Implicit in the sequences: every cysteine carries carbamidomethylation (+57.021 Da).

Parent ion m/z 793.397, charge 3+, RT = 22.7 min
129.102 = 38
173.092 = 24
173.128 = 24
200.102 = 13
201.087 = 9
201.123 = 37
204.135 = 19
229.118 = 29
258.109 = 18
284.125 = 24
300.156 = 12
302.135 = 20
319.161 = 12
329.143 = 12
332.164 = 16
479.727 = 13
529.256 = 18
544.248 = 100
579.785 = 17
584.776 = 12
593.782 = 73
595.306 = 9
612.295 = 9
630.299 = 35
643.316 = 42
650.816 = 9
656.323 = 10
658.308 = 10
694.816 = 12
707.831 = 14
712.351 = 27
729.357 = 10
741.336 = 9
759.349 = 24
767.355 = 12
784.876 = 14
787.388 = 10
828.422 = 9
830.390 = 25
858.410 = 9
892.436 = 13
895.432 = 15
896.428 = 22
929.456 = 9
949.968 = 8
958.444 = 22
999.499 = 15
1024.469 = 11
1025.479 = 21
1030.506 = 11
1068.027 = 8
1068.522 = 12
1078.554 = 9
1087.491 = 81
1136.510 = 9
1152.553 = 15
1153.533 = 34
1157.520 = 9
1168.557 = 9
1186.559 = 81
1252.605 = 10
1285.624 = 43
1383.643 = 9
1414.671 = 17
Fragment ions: y2 204.135, y3 319.161, y5 595.306, y7 767.355, y10 1078.554, y17++ 949.968, y18++ 999.499, y19++ 1068.027, y19+++ 712.351, b11++ 650.816, b16++ 892.436, b18++ 1030.506, y1-H2O 129.102, y3-NH3 302.135, prec-H2O+++ 787.388, y19++ isotope 1068.522
Best candidate: DKHVDRPPPEEPTIGDIYN[Deamidated]GK
Assignment confidence: 85%
Other possibilities: none close
Intensity explained: 18%
Taxon: Homo sapiens
Observed mass: 2377.169 Da
Stretches of unproven order: D1-K2, D5-E11, P12-I14, G15-D16, I17-Y18, G20-K21

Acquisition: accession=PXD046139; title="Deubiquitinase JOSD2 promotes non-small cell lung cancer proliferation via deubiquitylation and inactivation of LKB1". Sample from Homo sapiens. Sample conditions: material: cell lysate affinity pull-down. Digestion of the proteins employed trypsin. The instrument was Q Exactive Plus, and the fragmentation method was HCD.